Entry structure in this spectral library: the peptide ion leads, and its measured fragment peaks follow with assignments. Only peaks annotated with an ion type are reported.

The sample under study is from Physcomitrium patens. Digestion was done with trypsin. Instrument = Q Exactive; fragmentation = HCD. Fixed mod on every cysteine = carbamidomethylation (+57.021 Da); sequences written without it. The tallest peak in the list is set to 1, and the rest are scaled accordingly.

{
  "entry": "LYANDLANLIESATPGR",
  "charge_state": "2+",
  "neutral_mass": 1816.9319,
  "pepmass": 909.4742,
  "masses": [136.076, 249.159, 277.155, 329.192, 588.309, 717.351, 1057.556, 1128.601, 1388.709],
  "heights": [0.55, 0.93, 0.65, 1.00, 0.69, 0.73, 0.85, 0.87, 0.67],
  "ion": ["imm. Y", "a(2)+", "b(2)+", "y(3)+", "y(6)+", "y(7)+", "y(10)+", "y(11)+", "b(13)+"]
}
Probability: 99%

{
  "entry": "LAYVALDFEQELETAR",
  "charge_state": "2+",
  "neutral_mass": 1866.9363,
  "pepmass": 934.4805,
  "masses": [136.076, 157.134, 175.119, 185.128, 235.109, 235.144, 263.136, 284.199, 300.155, 334.177, 347.203, 348.191, 405.214, 419.266, 447.258, 476.242, 490.303, 518.296, 975.472, 1122.540, 1237.569, 1421.692],
  "heights": [1.00, 0.09, 0.18, 0.19, 0.18, 0.27, 0.12, 0.10, 0.07, 0.18, 0.11, 0.37, 0.14, 0.10, 0.07, 0.09, 0.10, 0.15, 0.27, 0.31, 0.43, 0.50],
  "ion": ["imm. Y", "a(2)+", "y(1)+", "b(2)+", "internal AY", "internal YV-CO", "internal YV", "internal VAL", "internal ALD", "internal AYV", "y(3)+", "b(3)+", "internal AYVA", "a(4)+", "b(4)+", "y(4)+", "a(5)+", "b(5)+", "y(8)+", "y(9)+", "y(10)+", "y(12)+"]
}
Probability: 99%